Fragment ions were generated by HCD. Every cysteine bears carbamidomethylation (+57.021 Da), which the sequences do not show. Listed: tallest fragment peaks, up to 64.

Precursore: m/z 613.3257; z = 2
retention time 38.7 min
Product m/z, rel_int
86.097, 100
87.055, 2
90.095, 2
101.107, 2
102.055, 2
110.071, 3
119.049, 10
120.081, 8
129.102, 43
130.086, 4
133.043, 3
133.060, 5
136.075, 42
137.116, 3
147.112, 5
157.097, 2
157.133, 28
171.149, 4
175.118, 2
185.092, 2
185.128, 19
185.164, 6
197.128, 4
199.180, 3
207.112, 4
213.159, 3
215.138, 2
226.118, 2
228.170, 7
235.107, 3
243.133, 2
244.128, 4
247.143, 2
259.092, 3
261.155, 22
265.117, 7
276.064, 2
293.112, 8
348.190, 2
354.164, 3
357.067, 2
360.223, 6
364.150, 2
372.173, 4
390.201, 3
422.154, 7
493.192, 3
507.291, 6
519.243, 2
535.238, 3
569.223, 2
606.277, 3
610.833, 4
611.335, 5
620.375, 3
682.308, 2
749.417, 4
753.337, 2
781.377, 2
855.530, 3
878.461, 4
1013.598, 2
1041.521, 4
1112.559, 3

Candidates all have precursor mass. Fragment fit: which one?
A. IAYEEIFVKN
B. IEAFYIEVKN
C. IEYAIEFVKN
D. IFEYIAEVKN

Option: A; peptide: IAYEEIFVKN. b and y ions matched to peaks: 12 for A, 5 for B, 7 for C and 5 for D.

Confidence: almost certain
Assignments:
ion	m/z
L/I immonium	86.097
N immonium	87.055
K immonium	101.107
E immonium	102.055
F immonium	120.081
y1	133.060
Y immonium	136.075
a2	157.133
b2	185.128
int. AY-CO	207.112
int. EI-CO	215.138
int. VK	228.170
int. AY	235.107
int. EI	243.133
y2-NH3	244.128
int. FV	247.143
int. EE	259.092
y2	261.155
int. YE-CO	265.117
int. YE	293.112
b3	348.190
int. EEI-H2O	354.164
y3	360.223
int. AYE	364.150
int. EEI	372.173
int. EIF	390.201
int. YEE	422.154
int. AYEE	493.192
y4	507.291
int. EEIF	519.243
int. YEEI	535.238
b5	606.277
y5	620.375
y6	749.417
y7	878.461
y8	1041.521
y9	1112.559